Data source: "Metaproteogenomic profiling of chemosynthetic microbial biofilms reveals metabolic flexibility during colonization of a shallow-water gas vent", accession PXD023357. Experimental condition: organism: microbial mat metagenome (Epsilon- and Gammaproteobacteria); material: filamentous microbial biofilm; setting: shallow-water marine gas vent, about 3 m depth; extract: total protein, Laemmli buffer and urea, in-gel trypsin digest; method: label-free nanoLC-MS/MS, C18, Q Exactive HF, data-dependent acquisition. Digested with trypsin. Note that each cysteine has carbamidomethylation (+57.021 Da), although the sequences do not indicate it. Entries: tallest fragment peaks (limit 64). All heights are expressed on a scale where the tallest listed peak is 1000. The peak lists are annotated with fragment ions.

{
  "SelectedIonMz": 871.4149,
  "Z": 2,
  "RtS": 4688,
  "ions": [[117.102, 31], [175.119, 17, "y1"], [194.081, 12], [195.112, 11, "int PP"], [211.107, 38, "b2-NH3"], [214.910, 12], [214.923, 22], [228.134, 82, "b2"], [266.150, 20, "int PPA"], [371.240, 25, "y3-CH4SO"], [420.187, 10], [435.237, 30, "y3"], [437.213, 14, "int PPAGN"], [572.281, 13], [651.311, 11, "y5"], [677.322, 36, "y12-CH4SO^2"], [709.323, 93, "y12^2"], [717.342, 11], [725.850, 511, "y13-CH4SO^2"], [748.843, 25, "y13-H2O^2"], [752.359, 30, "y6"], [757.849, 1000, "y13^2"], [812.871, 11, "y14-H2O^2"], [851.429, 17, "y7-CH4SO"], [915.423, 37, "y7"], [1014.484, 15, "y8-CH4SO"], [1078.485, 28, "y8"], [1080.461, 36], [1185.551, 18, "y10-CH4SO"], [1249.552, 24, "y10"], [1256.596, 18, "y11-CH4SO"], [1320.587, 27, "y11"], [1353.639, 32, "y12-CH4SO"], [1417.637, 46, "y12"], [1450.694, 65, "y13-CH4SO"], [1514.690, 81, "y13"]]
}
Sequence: VQPPAGNYYTTDM(ox)LR 99%
Mods: oxidation on M13
Elemental formula: C76H116N20O25S
Monoisotopic mass: 1740.8141 Da
Precursor mass error: +0.6 ppm
Matched intensity: 94%
Bond coverage: 10 of 14
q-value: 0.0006
Observed mass: 1740.815 Da
Residues the ladder does not order: V1-Q2, G6-N7, T11-D12, M13-L14